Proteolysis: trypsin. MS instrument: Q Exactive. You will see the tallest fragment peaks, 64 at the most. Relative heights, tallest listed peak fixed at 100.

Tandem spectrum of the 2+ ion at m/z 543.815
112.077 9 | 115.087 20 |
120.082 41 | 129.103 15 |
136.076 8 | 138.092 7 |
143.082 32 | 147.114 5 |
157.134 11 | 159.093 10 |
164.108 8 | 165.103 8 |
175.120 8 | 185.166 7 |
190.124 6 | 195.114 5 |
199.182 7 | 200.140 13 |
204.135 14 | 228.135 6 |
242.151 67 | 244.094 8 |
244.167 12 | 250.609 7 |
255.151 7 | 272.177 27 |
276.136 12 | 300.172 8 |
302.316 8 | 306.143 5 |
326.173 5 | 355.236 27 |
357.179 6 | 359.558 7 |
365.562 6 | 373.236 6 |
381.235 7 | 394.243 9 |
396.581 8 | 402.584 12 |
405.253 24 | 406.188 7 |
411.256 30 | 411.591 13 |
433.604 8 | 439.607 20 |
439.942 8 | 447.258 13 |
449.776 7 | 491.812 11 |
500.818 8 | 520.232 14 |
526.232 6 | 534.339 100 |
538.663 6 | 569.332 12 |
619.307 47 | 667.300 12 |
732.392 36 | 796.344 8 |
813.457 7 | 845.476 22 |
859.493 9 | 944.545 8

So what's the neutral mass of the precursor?
1085.615 Da, found by subtracting 1.00728 from the m/z and multiplying the difference by 2.

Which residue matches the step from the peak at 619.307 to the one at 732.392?
The residue matching the gap of 113.085 is leucine or isoleucine (L/I), residue mass 113.084.

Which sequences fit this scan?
{"QLLLQRC[+57.0215]R": 0.85}

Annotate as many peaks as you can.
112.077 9 [?] | 115.087 20 [?] |
120.082 41 [?] | 129.103 15 [?] |
136.076 8 [?] | 138.092 7 [?] |
143.082 32 [?] | 147.114 5 [?] |
157.134 11 [?] | 159.093 10 [?] |
164.108 8 [?] | 165.103 8 [?] |
175.120 8 [y1] | 185.166 7 [?] |
190.124 6 [?] | 195.114 5 [?] |
199.182 7 [?] | 200.140 13 [?] |
204.135 14 [?] | 228.135 6 [?] |
242.151 67 [b2] | 244.094 8 [?] |
244.167 12 [?] | 250.609 7 [?] |
255.151 7 [?] | 272.177 27 [?] |
276.136 12 [?] | 300.172 8 [?] |
302.316 8 [?] | 306.143 5 [?] |
326.173 5 [?] | 355.236 27 [b3] |
357.179 6 [?] | 359.558 7 [?] |
365.562 6 [?] | 373.236 6 [?] |
381.235 7 [?] | 394.243 9 [?] |
396.581 8 [?] | 402.584 12 [?] |
405.253 24 [?] | 406.188 7 [?] |
411.256 30 [?] | 411.591 13 [?] |
433.604 8 [?] | 439.607 20 [?] |
439.942 8 [?] | 447.258 13 [?] |
449.776 7 [?] | 491.812 11 [?] |
500.818 8 [?] | 520.232 14 [?] |
526.232 6 [?] | 534.339 100 [?] |
538.663 6 [?] | 569.332 12 [?] |
619.307 47 [y4] | 667.300 12 [?] |
732.392 36 [y5] | 796.344 8 [?] |
813.457 7 [?] | 845.476 22 [y6] |
859.493 9 [?] | 944.545 8 [?]

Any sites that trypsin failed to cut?
Yes, 1; the enzyme did not cut after R6.

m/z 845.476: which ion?
Identity of m/z 845.476: y6 - the last 6 residues (LLQRCR), charge 1+.

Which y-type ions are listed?
y1, y4, y5 and y6.

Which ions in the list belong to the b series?
b2 and b3.